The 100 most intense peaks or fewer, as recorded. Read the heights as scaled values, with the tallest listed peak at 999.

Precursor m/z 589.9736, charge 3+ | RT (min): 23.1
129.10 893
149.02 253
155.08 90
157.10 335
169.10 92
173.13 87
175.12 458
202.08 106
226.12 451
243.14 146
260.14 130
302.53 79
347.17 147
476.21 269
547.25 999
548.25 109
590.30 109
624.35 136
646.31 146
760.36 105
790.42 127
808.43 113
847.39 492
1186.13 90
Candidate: GVNKPGAPSLSNVAEGDR 0.99
PTMs: none; Precursor error: +4.4 ppm; Matched intensity: 87%; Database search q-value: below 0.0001
Assigned peaks:
* 175.12 = y1
* 347.17 = y3
* 476.21 = y4
* 547.25 = y5
* 646.31 = y6
* 760.36 = y7
* 847.39 = y8
* 157.10 = b2
* 624.35 = b7
* 808.43 = b9
* 790.42 = b9-18
* 129.10 = a2
* 243.14 = a3
* 155.08 = internal-PG
* 169.10 = internal-AP
* 202.08 = internal-SN
* 226.12 = internal-PGA
* 548.25 = y5 isotope

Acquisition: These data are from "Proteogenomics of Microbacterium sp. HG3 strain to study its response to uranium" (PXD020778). The sample derives from Microbacterium sp. Recorded for this sample: strain: HG3. Enzyme used for proteolysis: trypsin. For these measurements the instrument was Q Exactive HF.